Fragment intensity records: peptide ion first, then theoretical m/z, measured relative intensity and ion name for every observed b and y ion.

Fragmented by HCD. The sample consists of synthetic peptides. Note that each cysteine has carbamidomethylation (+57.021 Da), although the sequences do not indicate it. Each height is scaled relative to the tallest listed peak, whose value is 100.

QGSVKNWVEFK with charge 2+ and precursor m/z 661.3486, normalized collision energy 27
147.113=70.0 "y(1)"
186.087=11.0 "b(2)"
273.119=8.0 "b(3)"
294.181=100.0 "y(2)"
372.188=6.0 "b(4)"
423.224=32.0 "y(3)"
475.758=8.0 "y(7)²⁺"
522.292=12.0 "y(4)"
568.809=11.0 "y(9)²⁺"
597.319=25.0 "y(10)²⁺"
708.372=18.0 "y(5)"
800.405=5.0 "b(7)"
822.414=36.0 "y(6)"
899.473=7.0 "b(8)"
950.509=36.0 "y(7)"
1028.516=24.0 "b(9)"
1049.578=8.0 "y(8)"
1136.610=12.0 "y(9)"
1175.584=21.0 "b(10)"
1193.631=9.0 "y(10)"

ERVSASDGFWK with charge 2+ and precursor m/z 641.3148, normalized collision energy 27
147.113=49.0 "y(1)"
286.151=7.0 "b(2)"
333.192=63.0 "y(2)"
385.219=1.0 "b(3)"
401.688=2.0 "b(8)²⁺"
475.222=2.0 "b(9)²⁺"
480.261=5.0 "y(3)"
537.282=60.0 "y(4)"
543.289=5.0 "b(5)"
568.262=11.0 "b(10)²⁺"
576.793=60.0 "y(10)²⁺"
630.321=4.0 "b(6)"
652.309=4.0 "y(5)"
739.341=5.0 "y(6)"
745.348=74.0 "b(7)"
802.369=21.0 "b(8)"
810.378=4.0 "y(7)"
897.410=7.0 "y(8)"
949.437=100.0 "b(9)"
996.479=11.0 "y(9)"
1135.517=50.0 "b(10)"

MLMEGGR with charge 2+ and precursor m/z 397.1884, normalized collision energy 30
175.119=6.0 "y(1)"
245.132=16.0 "b(2)"
275.126=2.0 "y(5)²⁺"
289.162=22.0 "y(3)"
418.204=27.0 "y(4)"
549.245=100.0 "y(5)"
662.329=35.0 "y(6)"